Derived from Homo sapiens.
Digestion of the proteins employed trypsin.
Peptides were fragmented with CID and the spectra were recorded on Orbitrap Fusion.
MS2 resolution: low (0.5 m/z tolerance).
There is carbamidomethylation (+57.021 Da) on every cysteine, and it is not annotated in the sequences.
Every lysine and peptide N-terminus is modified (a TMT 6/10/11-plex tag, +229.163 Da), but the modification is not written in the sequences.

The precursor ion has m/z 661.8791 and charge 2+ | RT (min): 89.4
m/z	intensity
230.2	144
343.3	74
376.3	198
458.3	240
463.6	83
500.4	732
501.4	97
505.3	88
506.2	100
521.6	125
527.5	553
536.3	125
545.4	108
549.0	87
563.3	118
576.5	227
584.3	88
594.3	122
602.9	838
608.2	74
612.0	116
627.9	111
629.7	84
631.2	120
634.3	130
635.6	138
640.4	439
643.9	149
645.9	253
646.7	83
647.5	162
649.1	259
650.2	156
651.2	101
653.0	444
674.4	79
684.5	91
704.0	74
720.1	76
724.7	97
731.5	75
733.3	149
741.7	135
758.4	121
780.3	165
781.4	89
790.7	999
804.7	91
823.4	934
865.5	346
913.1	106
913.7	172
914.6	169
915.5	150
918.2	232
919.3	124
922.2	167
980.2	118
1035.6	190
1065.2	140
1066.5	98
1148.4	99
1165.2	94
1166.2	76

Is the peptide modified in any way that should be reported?
No, nothing to report.

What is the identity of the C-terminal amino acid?
Arginine, R.

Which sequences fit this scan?
IDSYDVIIR
ID confidence: 99%

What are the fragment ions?
343.3 = b1, 458.3 = b2, 500.4 = y4, 501.4 = y4 M+1, 545.4 = b3, 653.0 = prec-H2O 2+, 823.4 = b5, 865.5 = y7, 1035.6 = b7

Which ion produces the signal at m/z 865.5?
The peak at m/z 865.5 is the ion y7, which here means the last 7 residues (SYDVIIR), charge 1+.

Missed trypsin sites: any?
No, none.